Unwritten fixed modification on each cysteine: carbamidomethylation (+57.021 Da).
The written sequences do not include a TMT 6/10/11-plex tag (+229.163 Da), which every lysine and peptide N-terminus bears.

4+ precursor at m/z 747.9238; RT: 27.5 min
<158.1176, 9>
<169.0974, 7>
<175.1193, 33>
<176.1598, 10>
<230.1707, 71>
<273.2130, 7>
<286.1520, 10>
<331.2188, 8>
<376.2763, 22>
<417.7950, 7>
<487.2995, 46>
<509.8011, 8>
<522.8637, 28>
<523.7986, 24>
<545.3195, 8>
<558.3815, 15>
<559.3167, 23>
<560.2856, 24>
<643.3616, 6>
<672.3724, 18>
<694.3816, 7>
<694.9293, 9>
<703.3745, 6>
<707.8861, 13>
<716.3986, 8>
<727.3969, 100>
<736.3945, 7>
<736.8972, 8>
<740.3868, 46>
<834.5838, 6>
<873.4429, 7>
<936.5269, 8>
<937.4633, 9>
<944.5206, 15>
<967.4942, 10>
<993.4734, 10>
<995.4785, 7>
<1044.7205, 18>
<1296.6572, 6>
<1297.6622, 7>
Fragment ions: 376.2763 = y1 +K, 834.5838 = y3 +TK, 417.7950 = y3²⁺, 1044.7205 = y5 +PI, 522.8637 = y5²⁺, 558.3815 = y6²⁺ +A, 694.9293 = y9²⁺ +GSE, 936.5269 = y14²⁺, 560.2856 = b4, 523.7986 = b6²⁺ +KE, 559.3167 = b7²⁺ +A, 643.3616 = b9²⁺ +PA, 707.8861 = b10²⁺ +E, 736.3945 = b11²⁺ +G, 937.4633 = b15²⁺, 273.2130 = a1, 169.0974 = internal-AP, 230.1707 = intact tag, 736.8972 = b11²⁺ iso1
Matches:
  ASGDKEAPAEGEGSEAPITKK	99%
Modified residues: only the fixed ones; Elemental formula: C118[13C]16H222N28[15N]4O43; Calculated mass: 2987.6587 Da; Bond coverage: 11 of 20; Order not fixed by the main ion series: A1-D4, K5-E6, P8-A9, G13-E15, P17-I18, T19-K20

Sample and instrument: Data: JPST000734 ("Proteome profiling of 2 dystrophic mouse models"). In terms of species, the sample is from Mus musculus. Conditions of this sample: strain: C57BL/6 background; material: tibialis anterior muscle; health: mixed: healthy and Duchenne muscular dystrophy models; time: 80 weeks of age; multiplexed genotypes: wild type, mdx, mdx52 (3 mice each); fraction: IEF fraction 60. The peptides result from digestion with trypsin. Mass spectrometer: Q Exactive. Fragmentation method: HCD.